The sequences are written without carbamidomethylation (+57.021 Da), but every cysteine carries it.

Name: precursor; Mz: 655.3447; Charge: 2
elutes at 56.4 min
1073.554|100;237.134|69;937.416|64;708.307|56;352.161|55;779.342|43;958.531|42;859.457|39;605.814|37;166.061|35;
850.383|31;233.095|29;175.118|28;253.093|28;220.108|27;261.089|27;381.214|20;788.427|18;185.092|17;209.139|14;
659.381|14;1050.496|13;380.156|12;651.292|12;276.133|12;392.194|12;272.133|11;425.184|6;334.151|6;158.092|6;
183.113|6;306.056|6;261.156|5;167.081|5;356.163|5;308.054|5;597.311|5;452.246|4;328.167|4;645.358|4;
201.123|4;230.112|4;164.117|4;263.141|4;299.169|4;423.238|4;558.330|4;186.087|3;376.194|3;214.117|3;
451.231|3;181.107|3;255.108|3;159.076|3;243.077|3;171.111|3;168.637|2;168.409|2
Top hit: VHDVAETAQALR
Reliability: high, 99%
Lower-ranked matches: none close
Mods: none; Calculated mass: 1308.6786 Da; Mass error: -2.9 ppm; Cleavages seen: 8 of 11; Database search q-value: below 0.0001
Annotation: 158.092 = y1-NH3+, 171.111 = int(VA), 175.118 = y1+, 209.139 = a2+, 237.134 = b2+, 253.093 = int(HD), 334.151 = b3-H2O+, 352.161 = b3+, 451.231 = b4+, 558.330 = y5+, 605.814 = y11++, 659.381 = y6+, 788.427 = y7+, 859.457 = y8+, 958.531 = y9+, 1073.554 = y10+

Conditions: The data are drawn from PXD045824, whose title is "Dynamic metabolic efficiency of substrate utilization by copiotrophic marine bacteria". Organisms in this study: Alteromonas macleodii and Ruegeria pomeroyi DSS-3. The sample: strain: DSS-3; material: cells; medium: acetate. For digestion, trypsin was used. The mass spectrometer was Orbitrap Fusion.